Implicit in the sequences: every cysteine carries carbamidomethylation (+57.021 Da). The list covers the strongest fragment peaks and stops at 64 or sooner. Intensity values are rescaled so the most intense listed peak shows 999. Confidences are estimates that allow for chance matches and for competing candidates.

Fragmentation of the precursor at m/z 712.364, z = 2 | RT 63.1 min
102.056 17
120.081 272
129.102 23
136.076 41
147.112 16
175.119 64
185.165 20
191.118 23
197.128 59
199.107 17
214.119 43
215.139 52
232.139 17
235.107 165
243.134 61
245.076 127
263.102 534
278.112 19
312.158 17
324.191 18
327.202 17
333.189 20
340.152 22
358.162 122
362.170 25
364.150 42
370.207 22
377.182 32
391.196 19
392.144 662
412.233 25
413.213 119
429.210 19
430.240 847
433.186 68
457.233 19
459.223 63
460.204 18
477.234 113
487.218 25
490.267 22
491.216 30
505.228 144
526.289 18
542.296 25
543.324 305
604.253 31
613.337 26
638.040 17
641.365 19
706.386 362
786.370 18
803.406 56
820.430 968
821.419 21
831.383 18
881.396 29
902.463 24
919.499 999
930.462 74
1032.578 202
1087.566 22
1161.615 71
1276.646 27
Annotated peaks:
175.119,y1 +R
232.139,y2 +G
333.189,y3 +T
430.240,y4 +P
543.324,y5 +I
706.386,y6 +Y
820.430,y7 +N
919.499,y8 +V
1032.578,y9 +I
1161.615,y10 +E
1276.646,y11 +D
263.102,b2 +FD
392.144,b3 +E
505.228,b4 +I
881.396,b7 +VNY
412.233,y4-H2O
413.213,y4-NH3
803.406,y7-NH3
902.463,y8-NH3
487.218,b4-H2O
235.107,a2
364.150,a3
477.234,a4
199.107,internal PT
214.119,internal VN
215.139,internal EI-CO
243.134,internal EI
245.076,internal DE
278.112,internal NY
327.202,internal IVN
340.152,internal DEI-H2O
358.162,internal DEI
377.182,internal VNY
391.196,internal NYI
490.267,internal IVNY
102.056,imm. E
120.081,imm. F
136.076,imm. Y
Peptide candidates:
* FDEIVNYIPTGR - very strong
Formula: C65H98N16O20; Calculated monoisotopic mass: 1422.7143 Da; Backbone bonds with an ion: 11 of 11; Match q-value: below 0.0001; Source protein: Vps41 beta-propeller domain-containing protein (SMACR_07507, A0A8S8ZB61); Residues: 801-812; Protein's organism: Sordaria macrospora; Precursor neutral mass: 1422.713 Da; Order taken from the database: none

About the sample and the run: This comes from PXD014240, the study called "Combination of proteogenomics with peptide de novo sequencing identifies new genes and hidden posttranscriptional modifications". The specimen is from Sordaria macrospora. Sample conditions: strain: R19027 (wild type); genotype: wild type; genome: PRJNA391581; material: mycelium; time: 7 days; medium: BMM liquid medium; method: trypsin digestion, pH 8. The sample was digested using trypsin.